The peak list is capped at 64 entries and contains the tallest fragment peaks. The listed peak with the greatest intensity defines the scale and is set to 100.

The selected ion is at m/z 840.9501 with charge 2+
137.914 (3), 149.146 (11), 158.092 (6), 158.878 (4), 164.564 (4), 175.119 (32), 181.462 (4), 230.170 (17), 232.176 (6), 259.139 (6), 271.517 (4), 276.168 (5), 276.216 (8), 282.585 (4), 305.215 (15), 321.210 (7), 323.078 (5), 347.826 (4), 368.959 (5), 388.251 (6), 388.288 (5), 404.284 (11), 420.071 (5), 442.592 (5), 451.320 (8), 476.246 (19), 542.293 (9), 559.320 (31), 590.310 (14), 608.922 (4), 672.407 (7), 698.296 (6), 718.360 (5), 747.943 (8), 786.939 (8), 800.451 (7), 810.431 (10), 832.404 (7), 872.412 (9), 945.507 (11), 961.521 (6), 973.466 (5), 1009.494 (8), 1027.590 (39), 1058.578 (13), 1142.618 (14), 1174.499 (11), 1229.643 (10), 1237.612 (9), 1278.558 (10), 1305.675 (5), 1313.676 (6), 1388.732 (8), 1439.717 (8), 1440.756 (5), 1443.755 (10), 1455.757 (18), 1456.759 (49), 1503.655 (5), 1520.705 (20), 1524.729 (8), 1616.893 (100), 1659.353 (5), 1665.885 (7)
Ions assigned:
175.119 → y1
276.168 → y2
559.320 → y5
672.407 → y6
1027.590 → y9
1142.618 → y10
1229.643 → y11
1009.494 → b6
158.092 → y1-NH3
259.139 → y2-NH3
542.293 → y5-NH3
590.310 → b3-CH4SO
1058.578 → b7-CH4SO
305.215 → intact tag
Peptide: [+304.2071]-M[+15.9949]SDQNIIPSVTR (prob. 99%)
Theoretical neutral mass: 1679.8837 Da; Cleavages seen: 7 of 11; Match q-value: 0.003; Source protein: GRB10-interacting GYF protein 2 (Gigyf2, Q6Y7W8); Position in protein: 671-682; Organism: Mus musculus

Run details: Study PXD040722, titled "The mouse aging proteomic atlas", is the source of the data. Sample from Mus musculus. Sample details: strain: C57BL/6J; genotype: wild type; mixed in run: ages 6, 15, 24 and 30 months. The digesting enzyme was trypsin. Analysis was carried out on Orbitrap Fusion Lumos.